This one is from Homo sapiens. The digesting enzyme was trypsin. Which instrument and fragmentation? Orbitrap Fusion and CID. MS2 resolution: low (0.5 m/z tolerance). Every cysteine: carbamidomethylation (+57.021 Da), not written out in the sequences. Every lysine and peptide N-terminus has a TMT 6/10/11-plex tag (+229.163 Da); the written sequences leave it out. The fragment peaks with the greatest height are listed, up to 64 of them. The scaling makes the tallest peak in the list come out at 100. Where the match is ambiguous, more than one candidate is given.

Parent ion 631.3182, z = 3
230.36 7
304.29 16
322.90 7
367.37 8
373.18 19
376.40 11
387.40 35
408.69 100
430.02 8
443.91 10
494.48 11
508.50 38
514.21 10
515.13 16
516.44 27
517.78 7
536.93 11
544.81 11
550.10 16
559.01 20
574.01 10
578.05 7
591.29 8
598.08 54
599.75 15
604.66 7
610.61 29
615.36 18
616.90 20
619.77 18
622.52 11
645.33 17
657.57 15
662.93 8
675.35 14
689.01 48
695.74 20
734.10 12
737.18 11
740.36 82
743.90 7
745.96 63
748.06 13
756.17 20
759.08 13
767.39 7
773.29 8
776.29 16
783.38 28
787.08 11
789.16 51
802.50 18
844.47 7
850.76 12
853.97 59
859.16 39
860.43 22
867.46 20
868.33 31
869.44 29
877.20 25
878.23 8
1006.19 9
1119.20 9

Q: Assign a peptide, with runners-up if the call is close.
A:
  EREEIETMENLNR	very strong

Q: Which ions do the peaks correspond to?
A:
322.90	b3++
387.40	b4++
443.91	b5++
508.50	b6++
515.13	b2
516.44	y4
559.01	b7++
615.36	b8-H2O++
645.33	y5
689.01	b9++
745.96	b10++
767.39	y12++
773.29	b4
776.29	y6
802.50	b11++
859.16	b12++

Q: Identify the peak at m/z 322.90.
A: m/z 322.90 is b3++: the first 3 residues (ERE), charge 2+.

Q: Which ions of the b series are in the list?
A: b2, b3, b4, b5, b6, b7, b9, b10, b11 and b12.

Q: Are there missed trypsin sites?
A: Missed sites: 1, after R2.

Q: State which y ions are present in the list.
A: y4, y5, y6 and y12.